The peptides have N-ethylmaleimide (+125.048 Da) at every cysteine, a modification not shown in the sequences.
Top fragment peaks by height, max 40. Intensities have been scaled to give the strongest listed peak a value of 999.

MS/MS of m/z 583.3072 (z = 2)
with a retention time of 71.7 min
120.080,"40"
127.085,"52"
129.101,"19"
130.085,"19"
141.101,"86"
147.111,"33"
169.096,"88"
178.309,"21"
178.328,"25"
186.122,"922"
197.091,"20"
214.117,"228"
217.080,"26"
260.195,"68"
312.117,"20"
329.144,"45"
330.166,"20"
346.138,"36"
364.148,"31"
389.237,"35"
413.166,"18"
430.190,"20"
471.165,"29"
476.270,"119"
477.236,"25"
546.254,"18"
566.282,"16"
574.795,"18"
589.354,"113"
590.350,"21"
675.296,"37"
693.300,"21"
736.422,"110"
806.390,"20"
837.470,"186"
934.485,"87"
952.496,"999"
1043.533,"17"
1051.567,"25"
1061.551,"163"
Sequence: NVDTFLSELK - very high, 99%
PTMs: none; Formula: C52H84N12O18; Theoretical neutral mass: 1164.6027 Da; Error: -2.4 ppm; Cleavages seen: 9 of 9; Measured neutral mass: 1164.600 Da
Fragment assignments: 952.496 is y8 | 186.122 is a2 | 214.117 is b2 | 837.470 is y7 | 476.270 is y4 | 589.354 is y5 | 736.422 is y6 | 934.485 is y8-H2O | 260.195 is y2 | 329.144 is b3 | 120.080 is imm. F | 346.138 is internal DTF-H2O | 389.237 is y3 | 147.111 is y1 | 364.148 is internal DTF | 217.080 is internal DT | 477.236 is internal DTFL | 1051.567 is y9 | 197.091 is b2-NH3 | 312.117 is b3-NH3 | 330.166 is internal LSE | 430.190 is b4 | 130.085 is y1-NH3 | 129.101 is y1-H2O | 413.166 is b4-NH3 | 574.795 is parent-NH3 2+

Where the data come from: Organisms in this study: Yarrowia lipolytica and Rhodotorula toruloides. Experimental condition: strain: IFO0880; material: cells; method: label-free data-dependent acquisition, Orbitrap Fusion Lumos. Digestion protease: trypsin. Fragmentation was done with HCD.